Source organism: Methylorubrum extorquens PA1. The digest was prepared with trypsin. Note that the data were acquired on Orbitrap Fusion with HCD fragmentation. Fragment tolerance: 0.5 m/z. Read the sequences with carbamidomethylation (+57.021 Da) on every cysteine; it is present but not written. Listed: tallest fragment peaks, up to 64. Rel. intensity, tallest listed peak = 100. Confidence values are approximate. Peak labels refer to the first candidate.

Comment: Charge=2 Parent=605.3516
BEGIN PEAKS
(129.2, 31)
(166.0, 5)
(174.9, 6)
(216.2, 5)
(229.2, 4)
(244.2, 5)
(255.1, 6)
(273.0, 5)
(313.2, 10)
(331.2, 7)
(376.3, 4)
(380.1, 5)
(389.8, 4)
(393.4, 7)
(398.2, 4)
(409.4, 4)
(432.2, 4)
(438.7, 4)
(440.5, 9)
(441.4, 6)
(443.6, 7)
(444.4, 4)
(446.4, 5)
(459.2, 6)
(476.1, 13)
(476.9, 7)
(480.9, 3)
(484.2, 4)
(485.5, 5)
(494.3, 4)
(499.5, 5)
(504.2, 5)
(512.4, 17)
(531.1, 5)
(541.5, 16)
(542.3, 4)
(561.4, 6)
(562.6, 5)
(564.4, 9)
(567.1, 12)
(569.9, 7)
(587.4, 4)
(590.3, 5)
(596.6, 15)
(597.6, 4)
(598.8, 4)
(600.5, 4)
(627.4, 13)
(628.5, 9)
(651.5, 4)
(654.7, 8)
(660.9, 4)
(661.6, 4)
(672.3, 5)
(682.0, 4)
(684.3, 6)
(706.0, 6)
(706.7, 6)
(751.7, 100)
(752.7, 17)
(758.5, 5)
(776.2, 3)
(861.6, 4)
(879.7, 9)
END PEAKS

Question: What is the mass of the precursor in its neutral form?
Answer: First m/z − 1.00728, then × 2: 1208.689 Da.

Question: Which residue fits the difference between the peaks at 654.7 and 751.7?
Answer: Gap 97.0: proline (P), residue mass 97.1.

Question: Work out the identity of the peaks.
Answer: 541.5 y(5); 654.7 y(6) +L; 751.7 y(7) +P; 879.7 y(8) +K; 440.5 y(8)++; 512.4 y(10)++ +GS; 244.2 b(3) +ADG; 331.2 b(4) +S; 459.2 b(5) +K; 313.2 b(4)-H2O; 651.5 b(7)-H2O; 216.2 a(3); 596.6 prec-H2O++; 542.3 y(5) isotope; 752.7 y(7) isotope

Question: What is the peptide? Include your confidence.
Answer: ADGSKPLPGVLR
Reliability: 99%